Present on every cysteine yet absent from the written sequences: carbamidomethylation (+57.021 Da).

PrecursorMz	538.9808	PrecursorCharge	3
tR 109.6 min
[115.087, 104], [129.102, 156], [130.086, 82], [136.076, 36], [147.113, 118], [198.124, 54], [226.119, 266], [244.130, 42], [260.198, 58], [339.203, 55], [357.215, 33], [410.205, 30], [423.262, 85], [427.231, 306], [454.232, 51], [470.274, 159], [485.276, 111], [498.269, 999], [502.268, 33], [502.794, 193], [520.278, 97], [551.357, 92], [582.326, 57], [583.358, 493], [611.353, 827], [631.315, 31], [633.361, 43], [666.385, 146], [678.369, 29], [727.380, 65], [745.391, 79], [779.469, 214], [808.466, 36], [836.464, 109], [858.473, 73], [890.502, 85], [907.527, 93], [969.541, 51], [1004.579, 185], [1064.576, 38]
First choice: [Formyl]-RIEAIPQIDKYLK (85%)
Modifications: formylation on the N-terminus; Precursor error: +4.0 ppm; Intensity explained: 93%; Protein: Glutathione S-transferase class-mu 26 kDa isozyme (P08515); Location: 182-194; Protein's organism: Schistosoma japonicum; Observed mass: 1613.921 Da
Peaks accounted for: 498.269 [b4], 611.353 [b5], 583.358 [a5], 427.231 [b3], 226.119 [internal-PQ], 779.469 [y6], 502.794 [y8++], 1004.579 [y8], 470.274 [a4], 129.102 [y1-H2O], 666.385 [y5], 147.113 [y1], 485.276 [internal-QIDK], 836.464 [b7], 520.278 [internal-IDKY], 907.527 [y7], 551.357 [y4], 423.262 [y3], 890.502 [y7-NH3], 130.086 [y1-NH3], 745.391 [internal-PQIDKY], 260.198 [y2], 582.326 [internal-PQIDK], 339.203 [internal-IPQ], 198.124 [internal-PQ-CO], 454.232 [internal-PQID], 244.130 [internal-DK], 1064.576 [b9], 808.466 [a7], 136.076 [imm(Y)], 357.215 [internal-IDK], 410.205 [b3-NH3], 678.369 [b11++]

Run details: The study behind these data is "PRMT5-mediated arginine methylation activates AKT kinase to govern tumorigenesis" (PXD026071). Sample species: Homo sapiens. Conditions of this sample: strain: HEK293T; material: cells; genotype: HA-AKT1 overexpression; time: 48 h post transfection; extract: HA immunoprecipitation, AKT1 gel band. The digest was prepared with trypsin. Peptides were fragmented with HCD and the spectra were recorded on Orbitrap Fusion Lumos.